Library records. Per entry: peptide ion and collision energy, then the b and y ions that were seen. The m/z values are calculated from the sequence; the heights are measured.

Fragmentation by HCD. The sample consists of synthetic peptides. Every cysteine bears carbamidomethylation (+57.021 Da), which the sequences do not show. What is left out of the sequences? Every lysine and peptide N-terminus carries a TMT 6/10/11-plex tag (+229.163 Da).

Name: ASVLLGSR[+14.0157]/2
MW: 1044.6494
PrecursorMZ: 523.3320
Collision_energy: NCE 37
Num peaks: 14
189.13 100 y1
276.17 4 y2
301.21 30 b1
333.19 11 y3
388.24 24 b2
446.27 11 y4
487.31 57 b3
559.36 15 y5
600.39 86 b4
658.42 9 y6
713.48 32 b5
745.46 32 y7
770.50 25 b6
857.53 19 b7

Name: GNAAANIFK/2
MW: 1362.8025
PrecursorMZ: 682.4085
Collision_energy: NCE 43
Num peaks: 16
287.19 26 b1
376.28 55 y1
401.23 52 b2
472.27 63 b3
523.34 54 y2
543.31 73 b4
614.35 50 b5
636.43 19 y3
728.39 100 b6
750.47 20 y4
821.51 16 y5
841.47 24 b7
892.55 11 y6
963.58 4 y7
988.54 9 b8
1077.63 2 y8

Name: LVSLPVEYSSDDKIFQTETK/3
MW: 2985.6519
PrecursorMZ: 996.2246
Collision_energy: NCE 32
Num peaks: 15
343.25 67 b1
376.28 33 y1
442.32 50 b2
477.32 33 y2
529.35 50 b3
642.44 83 b4
707.41 17 y4
726.94 100 y8++
784.46 67 y9++
835.47 17 y5
982.54 33 y6
1003.07 33 b14++
1010.54 17 y13++
1173.12 83 y16++
1273.18 17 y18++

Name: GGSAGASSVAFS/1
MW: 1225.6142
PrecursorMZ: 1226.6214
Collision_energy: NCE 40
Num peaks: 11
253.12 2 y2
287.19 25 b1
344.21 30 b2
431.25 68 b3
502.28 56 b4
559.30 100 b5
630.34 65 b6
717.37 66 b7
804.40 54 b8
903.47 13 b9
974.51 6 b10